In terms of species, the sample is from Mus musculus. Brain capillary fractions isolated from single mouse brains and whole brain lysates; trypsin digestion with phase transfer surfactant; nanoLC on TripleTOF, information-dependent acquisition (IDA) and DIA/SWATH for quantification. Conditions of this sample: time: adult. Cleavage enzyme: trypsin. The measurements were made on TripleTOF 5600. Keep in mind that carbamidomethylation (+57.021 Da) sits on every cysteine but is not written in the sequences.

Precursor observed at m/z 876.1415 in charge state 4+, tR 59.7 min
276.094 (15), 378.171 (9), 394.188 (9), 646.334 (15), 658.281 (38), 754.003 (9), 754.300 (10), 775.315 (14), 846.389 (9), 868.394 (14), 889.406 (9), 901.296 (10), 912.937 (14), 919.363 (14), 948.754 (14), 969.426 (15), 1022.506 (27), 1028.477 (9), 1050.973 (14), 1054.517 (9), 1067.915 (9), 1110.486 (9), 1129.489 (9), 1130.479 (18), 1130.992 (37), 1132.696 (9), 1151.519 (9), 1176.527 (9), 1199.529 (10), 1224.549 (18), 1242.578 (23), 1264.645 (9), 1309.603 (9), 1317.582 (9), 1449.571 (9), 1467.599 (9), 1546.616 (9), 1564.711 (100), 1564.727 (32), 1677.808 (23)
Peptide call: GHWNYPLCTLCDCFLPGTDATTCDLETRK (90%)
PTMs: only the fixed ones; Molecular formula: C149H225N41O49S4; Precursor error: +3.2 ppm; Share of listed intensity explained: 43%; From protein: Laminin subunit alpha-2 (Lama2, Q60675); Position in protein: 1092-1120; Taxon: Mus musculus; Order not fixed by the main ion series: G1-Y5, C8-T9, C11-C13, P16-T18, D19-T21, T22-K29
Peak assignments: b6++ 378.171, b5 658.281, y19+++ 754.003, b7 868.394, y16++ 912.937, y24+++ 948.754, b15++ 969.426, y8 1022.506, b9 1129.489, y19++ 1130.479, b10-H2O 1224.549, b10 1242.578, y11 1309.603, y22++ 1317.582, y14 1564.727, y15 1677.808